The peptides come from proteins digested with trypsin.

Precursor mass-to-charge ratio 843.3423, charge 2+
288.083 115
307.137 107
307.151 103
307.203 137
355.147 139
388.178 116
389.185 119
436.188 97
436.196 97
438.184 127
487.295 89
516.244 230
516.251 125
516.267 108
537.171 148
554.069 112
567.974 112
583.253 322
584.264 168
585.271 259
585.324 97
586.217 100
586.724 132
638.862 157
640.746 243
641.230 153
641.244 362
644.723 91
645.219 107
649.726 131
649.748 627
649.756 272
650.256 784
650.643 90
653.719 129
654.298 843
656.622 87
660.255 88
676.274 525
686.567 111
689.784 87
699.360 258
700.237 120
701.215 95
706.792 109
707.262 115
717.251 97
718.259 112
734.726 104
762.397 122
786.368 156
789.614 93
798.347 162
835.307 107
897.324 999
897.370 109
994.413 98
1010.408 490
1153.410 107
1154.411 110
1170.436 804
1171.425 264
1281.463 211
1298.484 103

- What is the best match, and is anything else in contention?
  [Gln->pyro-Glu]-QYIQC[Carbamidomethyl]LY[Phospho]AFEC[Carbamidomethyl]K, almost certain

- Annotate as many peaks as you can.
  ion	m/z
y3	436.188
b4	516.244
y4	583.253
y9-18(2+)	640.746
y9-17(2+)	641.244
y9(2+)	649.748
y9(2+) iso1	650.256
y5	654.298
b5	676.274
y6	897.324
y7	1010.408
y8-17	1153.410
y8-17 iso1	1154.411
y8	1170.436
y9-17	1281.463
y9	1298.484

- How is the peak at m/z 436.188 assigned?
  The annotation at m/z 436.188 is y3, which stands for the last 3 residues (ECK), charge 1+.